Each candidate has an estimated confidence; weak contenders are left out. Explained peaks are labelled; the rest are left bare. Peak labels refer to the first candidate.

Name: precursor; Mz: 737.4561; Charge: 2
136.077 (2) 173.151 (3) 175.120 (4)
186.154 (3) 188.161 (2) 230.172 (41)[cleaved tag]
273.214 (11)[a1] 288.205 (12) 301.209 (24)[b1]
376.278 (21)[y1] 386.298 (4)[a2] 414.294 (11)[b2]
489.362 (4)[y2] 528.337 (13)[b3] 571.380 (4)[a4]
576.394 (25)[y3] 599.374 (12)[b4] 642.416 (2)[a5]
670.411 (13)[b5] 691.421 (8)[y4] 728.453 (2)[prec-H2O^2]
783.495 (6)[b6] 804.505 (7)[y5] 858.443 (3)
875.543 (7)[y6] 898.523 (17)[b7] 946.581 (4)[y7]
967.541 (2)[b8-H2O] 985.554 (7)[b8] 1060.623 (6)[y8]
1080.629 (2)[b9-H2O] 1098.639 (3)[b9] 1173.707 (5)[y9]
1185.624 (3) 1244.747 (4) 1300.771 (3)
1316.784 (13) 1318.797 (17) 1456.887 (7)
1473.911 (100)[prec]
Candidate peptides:
- (+229.16)-ALNAALDSIK(+229.16) - 99%
PTMs: a TMT 6/10/11-plex tag on the N-terminus and a TMT 6/10/11-plex tag on K10
Theoretical neutral mass: 1472.8968 Da
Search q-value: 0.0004
Species: Cupriavidus necator
Measured neutral mass: 1472.898 Da
Order not fixed by the main ion series: none

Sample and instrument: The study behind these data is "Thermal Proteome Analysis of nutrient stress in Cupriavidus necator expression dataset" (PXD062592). Sample species: Cupriavidus necator H16. Sample conditions: strain: H16; material: cells. Protease: trypsin. MS/MS acquired on Q Exactive. Fragments with a clear isotope pattern were recalculated as singly charged ions.